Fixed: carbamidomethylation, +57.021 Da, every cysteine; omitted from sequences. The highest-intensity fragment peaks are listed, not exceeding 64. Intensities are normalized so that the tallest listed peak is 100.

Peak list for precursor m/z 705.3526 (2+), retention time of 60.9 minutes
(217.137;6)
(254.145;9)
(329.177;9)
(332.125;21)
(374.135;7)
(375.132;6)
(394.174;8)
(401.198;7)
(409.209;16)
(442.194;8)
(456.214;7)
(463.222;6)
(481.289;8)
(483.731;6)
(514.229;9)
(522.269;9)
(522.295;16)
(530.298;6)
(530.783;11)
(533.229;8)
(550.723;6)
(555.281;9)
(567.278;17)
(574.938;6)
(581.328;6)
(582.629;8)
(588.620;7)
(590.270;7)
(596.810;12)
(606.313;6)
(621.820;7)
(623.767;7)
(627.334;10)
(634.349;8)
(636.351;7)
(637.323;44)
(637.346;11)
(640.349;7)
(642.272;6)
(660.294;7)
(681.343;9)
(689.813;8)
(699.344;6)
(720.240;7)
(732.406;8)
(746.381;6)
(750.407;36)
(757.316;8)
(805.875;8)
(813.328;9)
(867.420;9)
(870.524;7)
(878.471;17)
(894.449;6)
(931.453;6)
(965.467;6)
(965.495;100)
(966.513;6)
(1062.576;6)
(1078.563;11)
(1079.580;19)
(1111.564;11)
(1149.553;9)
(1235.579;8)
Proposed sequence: AEMLSQLDLFSR [confident]
Molecular formula: C61H100N16O20S; Mass error: -8.1 ppm; Explained intensity: 44%; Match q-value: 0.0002; Precursor neutral mass: 1408.691 Da; Peptide ends: one end was not made by the enzyme
Assigned peaks:
(217.137;6) <?>
(254.145;9) <?>
(329.177;9) <int(LSQ)>
(332.125;21) <b3+>
(374.135;7) <?>
(375.132;6) <?>
(394.174;8) <?>
(401.198;7) <?>
(409.209;16) <y3+>
(442.194;8) <?>
(456.214;7) <?>
(463.222;6) <?>
(481.289;8) <?>
(483.731;6) <?>
(514.229;9) <b5-H2O+>
(522.269;9) <?>
(522.295;16) <y4+>
(530.298;6) <?>
(530.783;11) <y9-H2O++>
(533.229;8) <?>
(550.723;6) <?>
(555.281;9) <?>
(567.278;17) <?>
(574.938;6) <?>
(581.328;6) <?>
(582.629;8) <?>
(588.620;7) <?>
(590.270;7) <?>
(596.810;12) <?>
(606.313;6) <?>
(621.820;7) <?>
(623.767;7) <?>
(627.334;10) <?>
(634.349;8) <?>
(636.351;7) <?>
(637.323;44) <y5+>
(637.346;11) <?>
(640.349;7) <?>
(642.272;6) <?>
(660.294;7) <b6+>
(681.343;9) <?>
(689.813;8) <?>
(699.344;6) <?>
(720.240;7) <?>
(732.406;8) <y6-H2O+>
(746.381;6) <?>
(750.407;36) <y6+>
(757.316;8) <?>
(805.875;8) <?>
(813.328;9) <?>
(867.420;9) <?>
(870.524;7) <?>
(878.471;17) <y7+>
(894.449;6) <?>
(931.453;6) <?>
(965.467;6) <?>
(965.495;100) <y8+>
(966.513;6) <?>
(1062.576;6) <?>
(1078.563;11) <y9+>
(1079.580;19) <?>
(1111.564;11) <?>
(1149.553;9) <?>
(1235.579;8) <b11+>

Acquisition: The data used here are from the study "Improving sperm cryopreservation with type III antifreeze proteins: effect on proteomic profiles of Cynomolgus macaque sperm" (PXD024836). Experimental condition: organism: Macaca fascicularis; material: sperm. Digest: trypsin. Acquisition instrument: timsTOF Pro.